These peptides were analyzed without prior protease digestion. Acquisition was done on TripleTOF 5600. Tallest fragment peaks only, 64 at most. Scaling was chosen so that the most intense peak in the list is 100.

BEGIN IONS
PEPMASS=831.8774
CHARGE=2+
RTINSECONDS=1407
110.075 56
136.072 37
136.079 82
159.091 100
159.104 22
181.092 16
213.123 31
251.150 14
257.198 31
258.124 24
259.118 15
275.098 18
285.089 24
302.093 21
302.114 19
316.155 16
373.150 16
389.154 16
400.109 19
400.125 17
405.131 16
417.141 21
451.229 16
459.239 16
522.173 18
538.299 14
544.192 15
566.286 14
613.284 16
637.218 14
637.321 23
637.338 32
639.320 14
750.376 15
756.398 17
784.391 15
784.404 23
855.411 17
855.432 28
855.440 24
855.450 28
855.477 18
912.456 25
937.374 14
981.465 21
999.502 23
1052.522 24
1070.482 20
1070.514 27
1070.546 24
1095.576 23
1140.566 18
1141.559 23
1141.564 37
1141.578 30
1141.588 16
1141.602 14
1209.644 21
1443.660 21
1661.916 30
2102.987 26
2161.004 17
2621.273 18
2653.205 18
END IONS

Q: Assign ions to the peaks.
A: 522.173: y4, 316.155: b3 +LSD, 566.286: b5 +LH, 637.338: b6 +A, 784.404: b7 +F, 855.432: b8 +A, 912.456: b9 +G, 999.502: b10 +S, 1070.514: b11 +A, 1141.564: b12 +A, 981.465: b10-H2O, 1052.522: b11-H2O, 538.299: a5, 756.398: a7, 373.150: internal AWD, 417.141: internal WDD, 159.091: immonium W

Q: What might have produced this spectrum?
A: LSDLHAFAGSAAWDDS (near certain)

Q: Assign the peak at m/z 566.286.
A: m/z 566.286 = b5; the first 5 residues (LSDLH), charge 1+.

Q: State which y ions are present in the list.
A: y4.